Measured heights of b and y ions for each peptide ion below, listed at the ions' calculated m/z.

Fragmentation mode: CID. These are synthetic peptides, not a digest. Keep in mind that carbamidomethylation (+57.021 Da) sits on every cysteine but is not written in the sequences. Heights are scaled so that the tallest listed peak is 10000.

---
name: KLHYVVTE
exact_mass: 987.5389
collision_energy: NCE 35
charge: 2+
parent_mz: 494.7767
mz: [148.060, 242.186, 249.108, 348.177, 370.726, 379.245, 421.250, 430.729, 447.245, 542.309, 610.308, 641.377, 740.445, 747.367, 841.493, 860.451]
intensity: [1200, 500, 7500, 1801, 700, 3101, 9502, 200, 700, 1400, 2000, 3601, 10000, 1100, 3401, 300]
label: ["y1", "b2", "y2", "y3", "b6(2+)", "b3", "b7(2+)", "y7(2+)", "y4", "b4", "y5", "b5", "b6", "y6", "b7", "y7"]

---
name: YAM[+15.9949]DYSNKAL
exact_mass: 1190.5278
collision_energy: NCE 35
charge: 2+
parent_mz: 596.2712
mz: [203.139, 235.108, 331.234, 382.143, 445.277, 479.221, 495.205, 497.170, 514.740, 530.724, 532.309, 660.233, 695.372, 747.265, 810.399, 861.308, 957.435, 989.403, 1028.472, 1060.440]
intensity: [500, 600, 400, 600, 500, 1700, 1400, 1200, 400, 10000, 2000, 1600, 1100, 300, 1801, 500, 1400, 2000, 200, 2200]
label: ["y2", "b2", "y3", "b3", "y4", "y8(2+)", "b8(2+)", "b4", "y9(2+)", "b9(2+)", "y5", "b5", "y6", "b6", "y7", "b7", "y8", "b8", "y9", "b9"]

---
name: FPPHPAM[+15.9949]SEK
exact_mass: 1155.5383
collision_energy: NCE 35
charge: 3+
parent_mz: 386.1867
mz: [147.113, 240.124, 245.128, 288.650, 324.169, 339.660, 363.187, 397.686, 408.189, 441.202, 456.716, 479.240, 505.724, 510.223, 581.260, 678.313]
intensity: [300, 700, 1700, 200, 500, 6699, 300, 200, 900, 100, 10000, 2700, 400, 400, 200, 2400]
label: ["y1", "b4(2+)", "b2", "b5(2+)", "b6(2+)", "y6(2+)", "y3", "b7(2+)", "y7(2+)", "b8(2+)", "y8(2+)", "b4", "b9(2+)", "y4", "y5", "y6"]

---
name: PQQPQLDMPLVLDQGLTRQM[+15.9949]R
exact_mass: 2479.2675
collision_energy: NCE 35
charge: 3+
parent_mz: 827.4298
mz: [354.177, 503.267, 692.373, 771.925, 807.400, 837.445, 894.958, 951.500, 1005.526, 1015.530, 1064.056, 1120.553, 1128.085, 1153.585]
intensity: [900, 400, 200, 500, 300, 800, 1000, 500, 400, 300, 10000, 500, 2000, 100]
label: ["b3", "y8(2+)", "b6", "y13(2+)", "b7", "y14(2+)", "y15(2+)", "y16(2+)", "y8", "y17(2+)", "y18(2+)", "y9", "y19(2+)", "b20(2+)"]

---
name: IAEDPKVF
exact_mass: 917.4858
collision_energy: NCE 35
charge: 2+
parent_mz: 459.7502
mz: [166.086, 185.128, 245.655, 265.155, 314.171, 327.676, 367.690, 377.211, 393.250, 403.208, 429.198, 490.302, 605.329, 654.346, 734.372, 753.414, 805.409]
intensity: [1300, 4199, 400, 500, 1000, 200, 600, 500, 2600, 2200, 3501, 4600, 1899, 700, 10000, 3101, 2200]
label: ["y1", "b2", "y4(2+)", "y2", "b3", "b6(2+)", "y6(2+)", "b7(2+)", "y3", "y7(2+)", "b4", "y4", "y5", "b6", "y6", "b7", "y7"]

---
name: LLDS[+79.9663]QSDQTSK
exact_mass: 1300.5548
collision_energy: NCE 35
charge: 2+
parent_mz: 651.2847
mz: [227.175, 234.145, 289.643, 333.159, 335.193, 342.202, 397.188, 463.251, 480.687, 509.201, 538.201, 578.278, 594.743, 637.259, 665.310, 724.291, 793.369, 839.318, 960.367, 967.377, 1068.425, 1075.394, 1155.457, 1188.478]
intensity: [3401, 1400, 600, 900, 3899, 3201, 300, 4099, 3000, 1400, 3000, 10000, 4600, 2300, 6802, 1899, 2200, 2300, 3701, 800, 600, 9502, 2900, 300]
label: ["b2", "y2", "y5(2+)", "y6(2+)", "y3", "b3", "y7(2+)", "y4", "y8(2+)", "b4", "y9(2+)", "y5", "y10(2+)", "b5", "y6", "b6", "y7", "b7", "y8", "b8", "b9", "y9", "b10", "y10"]